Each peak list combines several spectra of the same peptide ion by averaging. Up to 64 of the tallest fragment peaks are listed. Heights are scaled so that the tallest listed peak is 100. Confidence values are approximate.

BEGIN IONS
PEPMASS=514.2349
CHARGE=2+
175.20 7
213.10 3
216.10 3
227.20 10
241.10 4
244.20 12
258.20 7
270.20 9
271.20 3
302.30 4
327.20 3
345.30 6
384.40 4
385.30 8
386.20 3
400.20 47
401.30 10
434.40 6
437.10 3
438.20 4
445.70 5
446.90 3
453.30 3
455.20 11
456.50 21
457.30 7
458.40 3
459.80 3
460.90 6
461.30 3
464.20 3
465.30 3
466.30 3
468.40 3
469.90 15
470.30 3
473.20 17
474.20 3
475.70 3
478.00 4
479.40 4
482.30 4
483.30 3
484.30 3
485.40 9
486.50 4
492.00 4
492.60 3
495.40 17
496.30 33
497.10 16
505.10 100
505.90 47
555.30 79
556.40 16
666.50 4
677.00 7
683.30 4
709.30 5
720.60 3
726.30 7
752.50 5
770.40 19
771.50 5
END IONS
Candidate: C(+57.02)PSQPRPDA, probability 0.99
Bonds covered: 5 of 8 | Species: Rattus norvegicus | Order not fixed by the main ion series: C1-P2, P5-R6, P7-D8
Identified fragments: y3 = 302.30, y5 = 555.30, y6 = 683.30, y7 = 770.40, b2 = 258.20, b4 = 473.20, b6 = 726.30, b8 2+ = 469.90, b3-H2O = 327.20, b4-H2O = 455.20, b6-NH3 = 709.30, parent-H2O 2+ = 505.10, b4 13C = 474.20, y5 13C = 556.40, y7 13C = 771.50

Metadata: The sample was obtained from Rattus norvegicus. Fragmentation by CID. Low-resolution MS/MS; allow 0.5 m/z on fragment masses.